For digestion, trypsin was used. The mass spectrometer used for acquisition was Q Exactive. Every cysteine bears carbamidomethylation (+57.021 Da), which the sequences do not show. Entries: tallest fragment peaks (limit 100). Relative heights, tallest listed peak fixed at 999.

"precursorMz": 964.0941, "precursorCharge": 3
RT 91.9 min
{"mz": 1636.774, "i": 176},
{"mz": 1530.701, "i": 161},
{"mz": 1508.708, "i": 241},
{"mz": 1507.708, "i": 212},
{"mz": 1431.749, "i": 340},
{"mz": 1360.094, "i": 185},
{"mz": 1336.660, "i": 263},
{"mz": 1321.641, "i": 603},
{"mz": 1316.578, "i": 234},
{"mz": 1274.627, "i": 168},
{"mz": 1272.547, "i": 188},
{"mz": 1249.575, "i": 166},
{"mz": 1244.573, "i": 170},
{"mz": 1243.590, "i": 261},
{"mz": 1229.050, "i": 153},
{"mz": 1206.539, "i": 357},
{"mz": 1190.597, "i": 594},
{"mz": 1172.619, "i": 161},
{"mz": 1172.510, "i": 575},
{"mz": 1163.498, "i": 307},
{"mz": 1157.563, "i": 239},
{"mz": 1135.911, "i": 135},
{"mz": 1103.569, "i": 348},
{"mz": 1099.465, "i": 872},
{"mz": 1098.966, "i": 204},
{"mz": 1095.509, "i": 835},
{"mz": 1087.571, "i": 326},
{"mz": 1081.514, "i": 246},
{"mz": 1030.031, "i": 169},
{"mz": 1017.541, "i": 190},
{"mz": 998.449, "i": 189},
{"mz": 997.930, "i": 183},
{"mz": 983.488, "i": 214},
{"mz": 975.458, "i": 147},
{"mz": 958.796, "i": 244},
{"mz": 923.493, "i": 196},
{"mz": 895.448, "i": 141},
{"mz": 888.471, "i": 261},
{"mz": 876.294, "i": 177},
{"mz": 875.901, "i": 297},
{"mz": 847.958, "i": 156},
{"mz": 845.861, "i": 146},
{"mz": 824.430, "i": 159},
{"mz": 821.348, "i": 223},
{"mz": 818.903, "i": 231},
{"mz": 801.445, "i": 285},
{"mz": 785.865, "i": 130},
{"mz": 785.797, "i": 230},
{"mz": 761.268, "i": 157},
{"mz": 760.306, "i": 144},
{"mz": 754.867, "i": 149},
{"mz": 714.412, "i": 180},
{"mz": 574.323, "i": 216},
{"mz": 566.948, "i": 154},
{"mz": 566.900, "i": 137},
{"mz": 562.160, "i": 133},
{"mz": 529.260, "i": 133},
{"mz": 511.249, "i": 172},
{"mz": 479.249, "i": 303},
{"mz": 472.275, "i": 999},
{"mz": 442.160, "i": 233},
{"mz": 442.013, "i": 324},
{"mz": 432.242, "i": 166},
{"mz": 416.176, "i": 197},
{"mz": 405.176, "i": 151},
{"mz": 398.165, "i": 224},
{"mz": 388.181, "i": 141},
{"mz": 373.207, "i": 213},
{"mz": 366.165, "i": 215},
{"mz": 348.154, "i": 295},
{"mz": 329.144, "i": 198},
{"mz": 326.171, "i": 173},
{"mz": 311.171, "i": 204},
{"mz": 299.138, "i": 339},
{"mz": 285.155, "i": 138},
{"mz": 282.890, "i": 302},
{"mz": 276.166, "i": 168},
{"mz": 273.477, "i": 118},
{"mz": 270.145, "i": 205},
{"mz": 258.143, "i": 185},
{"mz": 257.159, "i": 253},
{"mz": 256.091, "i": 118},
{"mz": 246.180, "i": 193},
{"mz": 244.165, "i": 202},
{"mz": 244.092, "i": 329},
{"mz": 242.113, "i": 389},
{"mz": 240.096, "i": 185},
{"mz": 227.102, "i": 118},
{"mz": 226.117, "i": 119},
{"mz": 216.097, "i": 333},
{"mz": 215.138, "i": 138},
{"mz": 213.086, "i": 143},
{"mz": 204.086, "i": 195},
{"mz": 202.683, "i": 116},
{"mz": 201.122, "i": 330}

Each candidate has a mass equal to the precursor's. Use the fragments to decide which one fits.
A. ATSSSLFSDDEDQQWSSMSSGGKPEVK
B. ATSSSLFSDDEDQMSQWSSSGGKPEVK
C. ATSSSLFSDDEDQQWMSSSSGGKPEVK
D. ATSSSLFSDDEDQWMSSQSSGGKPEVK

Option D. Ion matches (b and y): 12 for A, 12 for B, 12 for C and 15 for D.

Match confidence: 0.99
Peak identities:
| m/z | ion |
|---|---|
| 242.113 | b3-18 |
| 246.180 | y2 |
| 326.171 | internal-PEV |
| 329.144 | b4-18 |
| 416.176 | b5-18 |
| 472.275 | y4 |
| 529.260 | b6-18 |
| 714.412 | y7 |
| 801.445 | y8 |
| 875.901 | y16^2 |
| 888.471 | y9 |
| 997.930 | y18^2 |
| 1098.966 | y20^2 |
| 1103.569 | y11 |
| 1163.498 | y21-18^2 |
| 1172.510 | y21^2 |
| 1190.597 | y12 |
| 1229.050 | y22^2 |
| 1272.547 | y23^2 |
| 1321.641 | y13 |
| 1507.708 | y14 |
| 1508.708 | y14 isotope |